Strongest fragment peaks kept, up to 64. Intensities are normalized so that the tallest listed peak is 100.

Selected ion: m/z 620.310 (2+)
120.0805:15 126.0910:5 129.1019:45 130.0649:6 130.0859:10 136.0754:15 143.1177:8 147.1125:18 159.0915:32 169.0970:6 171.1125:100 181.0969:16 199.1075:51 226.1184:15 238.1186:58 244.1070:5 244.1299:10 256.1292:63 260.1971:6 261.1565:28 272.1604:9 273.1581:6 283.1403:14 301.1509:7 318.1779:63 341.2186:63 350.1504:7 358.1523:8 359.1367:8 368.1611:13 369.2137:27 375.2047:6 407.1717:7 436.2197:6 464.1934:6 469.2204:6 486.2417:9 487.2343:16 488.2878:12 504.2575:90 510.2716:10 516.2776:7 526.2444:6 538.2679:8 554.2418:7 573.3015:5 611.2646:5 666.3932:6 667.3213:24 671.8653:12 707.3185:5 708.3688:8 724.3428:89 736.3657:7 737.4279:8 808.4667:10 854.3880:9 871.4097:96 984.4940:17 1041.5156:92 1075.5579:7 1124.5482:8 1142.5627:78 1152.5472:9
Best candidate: PTGLFGYWGNK
Certainty: 0.99
Protein match: Inositol polyphosphate 5-phosphatase K (INPP5K, Q9BT40); Measured neutral mass: 1238.605 Da; Order taken from the database: none
Peak identities:
a2	171.1125
y7	871.4097
y9	1041.5156
y4	504.2575
y6	724.3428
y10	1142.5627
b3	256.1292
y3	318.1779
a4	341.2186
b3-H2O	238.1186
b2	199.1075
y1-H2O	129.1019
imm W	159.0915
y2	261.1565
b4	369.2137
y5	667.3213
y1	147.1125
y8	984.4940
b2-H2O	181.0969
y4-NH3	487.2343
imm Y	136.0754
imm F	120.0805
FGY internal	368.1611
a5	488.2878
y1-NH3	130.0859
y2-NH3	244.1299
TGL internal	272.1604
y7-NH3	854.3880
y10-H2O	1124.5482
WGN internal	358.1523
a7	708.3688
YW internal	350.1504
b5	516.2776
GYW internal	407.1717
b7	736.3657
y3-NH3	301.1509
FGYW internal	554.2418
GLFG internal	375.2047
GYWG internal	464.1934
y6-NH3	707.3185
b6	573.3015
WG internal	244.1070

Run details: The sample originates from Homo sapiens. The sample: material: retinal pigment epithelium, organelle-enriched fraction; clinical group: no AMD (Minnesota Grading System stage 1). Digested with trypsin. Source instrument: Orbitrap Fusion Lumos.